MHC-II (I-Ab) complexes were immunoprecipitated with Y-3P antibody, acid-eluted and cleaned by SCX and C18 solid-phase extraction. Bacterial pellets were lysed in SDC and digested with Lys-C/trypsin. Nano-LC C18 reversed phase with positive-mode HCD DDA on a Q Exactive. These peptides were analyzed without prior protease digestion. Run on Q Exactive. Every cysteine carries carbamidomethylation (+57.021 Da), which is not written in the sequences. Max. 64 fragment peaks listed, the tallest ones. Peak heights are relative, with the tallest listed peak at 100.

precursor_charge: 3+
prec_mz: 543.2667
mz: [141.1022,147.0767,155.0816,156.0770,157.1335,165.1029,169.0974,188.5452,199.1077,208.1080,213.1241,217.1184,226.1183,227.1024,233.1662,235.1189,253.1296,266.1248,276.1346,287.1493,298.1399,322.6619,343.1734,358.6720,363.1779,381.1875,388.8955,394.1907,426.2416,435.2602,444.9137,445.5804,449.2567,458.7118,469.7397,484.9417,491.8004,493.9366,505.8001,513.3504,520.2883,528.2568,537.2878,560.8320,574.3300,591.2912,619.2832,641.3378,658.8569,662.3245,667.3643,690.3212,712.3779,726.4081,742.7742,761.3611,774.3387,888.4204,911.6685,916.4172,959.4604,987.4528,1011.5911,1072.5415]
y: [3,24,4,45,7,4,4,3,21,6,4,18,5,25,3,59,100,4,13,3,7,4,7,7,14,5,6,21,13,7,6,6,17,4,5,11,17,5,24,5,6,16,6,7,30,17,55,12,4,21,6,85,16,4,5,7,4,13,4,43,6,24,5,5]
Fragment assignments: 156.0770 y1 +H, 253.1296 y2 +P, 381.1875 y3 +Q, 528.2568 y4 +F, 641.3378 y5 +L, 712.3779 y6 +A, 469.7397 y8²⁺ +PE, 343.1734 b3 +GER, 619.2832 b5 +FE, 690.3212 b6 +A, 394.1907 b7²⁺ +P, 916.4172 b8 +E, 458.7118 b8²⁺, 987.4528 b9 +A, 235.1189 y2-H2O, 363.1779 y3-H2O, 591.2912 a5, 662.3245 a6, 888.4204 a8, 959.4604 a9, 141.1022 internal AP-CO, 169.0974 internal AP, 199.1077 internal PE-CO, 226.1183 internal QP, 227.1024 internal PE, 276.1346 internal FQ, 298.1399 internal EAP
First choice: GERFEAPEALFQPH
Estimated confidence: very high
Error: -0.5 ppm
Bond coverage: 10 of 13
Residues whose order the peaks leave open: G1-R3, F4-E5